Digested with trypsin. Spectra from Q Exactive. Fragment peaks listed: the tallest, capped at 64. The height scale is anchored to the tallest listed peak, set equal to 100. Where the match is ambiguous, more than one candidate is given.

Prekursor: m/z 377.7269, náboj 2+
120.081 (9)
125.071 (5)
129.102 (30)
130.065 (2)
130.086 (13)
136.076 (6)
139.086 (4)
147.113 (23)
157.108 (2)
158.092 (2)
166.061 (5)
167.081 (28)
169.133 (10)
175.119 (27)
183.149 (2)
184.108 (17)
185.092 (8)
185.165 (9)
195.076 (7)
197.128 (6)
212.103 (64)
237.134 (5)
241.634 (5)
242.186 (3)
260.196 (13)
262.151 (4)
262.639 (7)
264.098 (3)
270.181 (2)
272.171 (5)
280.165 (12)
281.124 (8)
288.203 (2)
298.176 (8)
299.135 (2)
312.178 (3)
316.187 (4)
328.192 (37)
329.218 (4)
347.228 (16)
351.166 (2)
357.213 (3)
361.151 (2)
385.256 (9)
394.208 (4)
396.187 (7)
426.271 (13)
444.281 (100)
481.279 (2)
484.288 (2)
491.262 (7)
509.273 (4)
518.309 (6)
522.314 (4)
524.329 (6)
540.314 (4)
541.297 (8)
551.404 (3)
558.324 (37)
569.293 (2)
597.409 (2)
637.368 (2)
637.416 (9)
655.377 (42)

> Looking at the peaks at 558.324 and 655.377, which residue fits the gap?
Between the peaks lies a gap of 97.053, matching proline (P), for which the residue mass is 97.053.

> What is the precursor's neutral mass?
Subtract 1.00728 from the m/z and multiply the result by 2: 753.439 Da.

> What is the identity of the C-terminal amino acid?
K = lysine.

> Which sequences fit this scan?
VPNPSLK (almost certain)

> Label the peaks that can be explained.
129.102 y1-18, 130.086 y1-17, 147.113 y1, 167.081 int(PS-18), 169.133 a2, 184.108 int(PN-28), 185.092 int(PS), 197.128 b2, 212.103 int(PN), 242.186 y2-18, 260.196 y2, 280.165 int(PSL-18), 281.124 int(NPS-18), 298.176 int(PSL), 299.135 int(NPS), 328.192 y6(2+), 329.218 y3-18, 347.228 y3, 396.187 int(PNPS), 426.271 y4-18, 444.281 y4, 509.273 int(PNPSL), 540.314 y5-18, 541.297 y5-17, 558.324 y5, 637.368 y6-18, 655.377 y6

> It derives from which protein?
Mapk-regulated corepressor-interacting protein 1 (Mcrip1, Q3UGS4), residues 70 to 76.

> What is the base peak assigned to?
Ion y4 is the peak at m/z 444.281: the last 4 residues (PSLK), charge 1+.